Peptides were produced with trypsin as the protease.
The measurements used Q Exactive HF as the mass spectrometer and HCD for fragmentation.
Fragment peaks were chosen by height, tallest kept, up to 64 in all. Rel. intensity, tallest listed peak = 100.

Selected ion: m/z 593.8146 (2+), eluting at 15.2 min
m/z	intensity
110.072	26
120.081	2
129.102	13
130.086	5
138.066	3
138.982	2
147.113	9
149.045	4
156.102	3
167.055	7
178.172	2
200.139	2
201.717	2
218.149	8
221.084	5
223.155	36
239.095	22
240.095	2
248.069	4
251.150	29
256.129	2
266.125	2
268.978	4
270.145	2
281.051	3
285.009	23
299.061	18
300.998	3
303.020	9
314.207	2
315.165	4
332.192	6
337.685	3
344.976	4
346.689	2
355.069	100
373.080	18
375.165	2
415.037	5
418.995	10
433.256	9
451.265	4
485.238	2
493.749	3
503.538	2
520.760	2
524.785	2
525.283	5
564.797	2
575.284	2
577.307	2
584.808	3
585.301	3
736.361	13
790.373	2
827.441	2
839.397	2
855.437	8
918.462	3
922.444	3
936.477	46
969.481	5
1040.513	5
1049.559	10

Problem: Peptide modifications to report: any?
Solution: Yes, namely lactylation on K3.

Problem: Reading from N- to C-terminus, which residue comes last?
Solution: The residue is lysine (K).

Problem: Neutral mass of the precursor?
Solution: 1185.615 Da, calculated as (m/z − 1.00728) × 2.

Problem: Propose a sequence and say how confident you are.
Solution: {"HIK[+72.0211]GSPYNAK": "90%"}

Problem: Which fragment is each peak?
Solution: 936.477: y8 | 223.155: a2 | 251.150: b2 | 110.072: imm. H | 736.361: y7 | 129.102: y1-H2O | 1049.559: y9 | 147.113: y1 | 433.256: b3-H2O | 218.149: y2 | 855.437: b7 | 332.192: y3 | 525.283: y9++ | 969.481: b8 | 130.086: y1-NH3 | 1040.513: b9 | 315.165: y3-NH3 | 451.265: b3 | 585.301: p-NH3++ | 337.685: b6-H2O++ | 918.462: y8-H2O | 584.808: p-H2O++ | 520.760: b9++ | 577.307: b5-H2O | 314.207: internal IK[+72.0211] | 827.441: a7 | 346.689: b6++ | 200.139: y2-H2O | 575.284: y5-NH3 | 485.238: b8++ | 375.165: internal PYN

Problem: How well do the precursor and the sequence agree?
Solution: The calculated m/z equals 593.8144; accordingly, the error equals +0.4 ppm.